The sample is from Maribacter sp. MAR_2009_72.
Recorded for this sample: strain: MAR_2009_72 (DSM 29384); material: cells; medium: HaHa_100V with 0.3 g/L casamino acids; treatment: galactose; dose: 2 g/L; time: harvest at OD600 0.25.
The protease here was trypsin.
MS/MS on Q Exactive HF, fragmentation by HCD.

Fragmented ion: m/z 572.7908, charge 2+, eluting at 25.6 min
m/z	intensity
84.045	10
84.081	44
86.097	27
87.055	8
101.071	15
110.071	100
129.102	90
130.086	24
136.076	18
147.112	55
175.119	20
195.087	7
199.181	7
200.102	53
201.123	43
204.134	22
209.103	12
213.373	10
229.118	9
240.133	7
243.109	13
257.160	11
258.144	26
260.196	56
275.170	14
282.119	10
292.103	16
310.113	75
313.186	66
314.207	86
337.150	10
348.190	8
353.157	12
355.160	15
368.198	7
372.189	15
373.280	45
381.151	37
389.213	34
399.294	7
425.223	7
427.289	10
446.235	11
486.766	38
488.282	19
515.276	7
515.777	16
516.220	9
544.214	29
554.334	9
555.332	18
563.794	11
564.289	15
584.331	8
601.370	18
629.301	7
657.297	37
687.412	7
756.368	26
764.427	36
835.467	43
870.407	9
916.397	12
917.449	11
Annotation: imm. Q-NH3 (84.045), imm. K-NH3 (84.081), imm. L/I (86.097), imm. N (87.055), imm. Q (101.071), imm. H (110.071), y1-H2O (129.102), y1-NH3 (130.086), imm. Y (136.076), y1 (147.112), int(GH) (195.087), int(HA) (209.103), int(NQ) (243.109), y2-H2O (257.160), y2-NH3 (258.144), y2 (275.170), a3 (282.119), b3-H2O (292.103), b3 (310.113), int(AYL) (348.190), a4 (353.157), y3-NH3 (372.189), b4 (381.151), y3 (389.213), y8^2 (486.766), y4 (488.282), y9^2 (515.276), a5 (516.220), b5 (544.214), y5 (601.370), a6 (629.301), b6 (657.297), b7 (756.368), y6 (764.427), y7 (835.467), b8 (870.407)
Sequences that fit:
* DGHAYLVNQK [0.99]
Mods: none
Cleavages seen: 9 of 9
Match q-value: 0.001
Precursor neutral mass: 1143.567 Da
Order not fixed by the main ion series: none